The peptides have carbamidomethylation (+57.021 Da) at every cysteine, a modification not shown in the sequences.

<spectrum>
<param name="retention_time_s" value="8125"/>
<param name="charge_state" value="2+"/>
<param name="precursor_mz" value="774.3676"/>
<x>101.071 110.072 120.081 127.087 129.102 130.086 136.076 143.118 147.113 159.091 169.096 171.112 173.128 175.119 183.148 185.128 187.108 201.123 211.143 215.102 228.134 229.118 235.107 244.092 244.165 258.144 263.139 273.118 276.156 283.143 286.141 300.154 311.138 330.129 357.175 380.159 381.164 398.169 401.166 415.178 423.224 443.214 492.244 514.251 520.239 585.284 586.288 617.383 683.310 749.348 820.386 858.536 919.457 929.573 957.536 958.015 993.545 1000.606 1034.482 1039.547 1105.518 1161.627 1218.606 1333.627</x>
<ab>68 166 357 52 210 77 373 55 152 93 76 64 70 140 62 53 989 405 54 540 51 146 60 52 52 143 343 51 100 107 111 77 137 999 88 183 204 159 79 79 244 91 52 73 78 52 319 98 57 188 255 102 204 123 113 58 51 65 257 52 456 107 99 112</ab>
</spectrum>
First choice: DVDIADVAYYFEK 99%
Mods: none
Chemical formula: C72H102N14O24
Theoretical neutral mass: 1546.7191 Da
Precursor error: +1.0 ppm
Bonds covered: 11 of 12
Interpreted peaks:
- imm. F, 120.08
- y(1)-H2O, 129.10
- y(1)-NH3, 130.09
- imm. Y, 136.08
- VA-CO internal, 143.12
- y(1), 147.11
- VA internal, 171.11
- IA internal, 185.13
- a(2), 187.11
- DI-CO internal, 201.12
- b(2), 215.10
- DI internal, 229.12
- AY internal, 235.11
- y(2)-H2O, 258.14
- y(2), 276.16
- YF-CO internal, 283.14
- ADV internal, 286.14
- DIA internal, 300.15
- YF internal, 311.14
- b(3), 330.13
- ADVA internal, 357.18
- AYY internal, 398.17
- y(3), 423.22
- b(4), 443.21
- b(5), 514.25
- y(4), 586.29
- y(5), 749.35
- y(6), 820.39
- y(7), 919.46
- y(8), 1034.48
- y(9), 1105.52
- y(10), 1218.61
- y(11), 1333.63

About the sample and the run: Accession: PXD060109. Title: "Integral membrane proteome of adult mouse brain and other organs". Organism(s): Mus musculus. Recorded for this sample: genotype: wild type; material: intestine; extract: integral membrane fraction (carbonate-extracted); time: adult. Proteolytic enzyme: trypsin.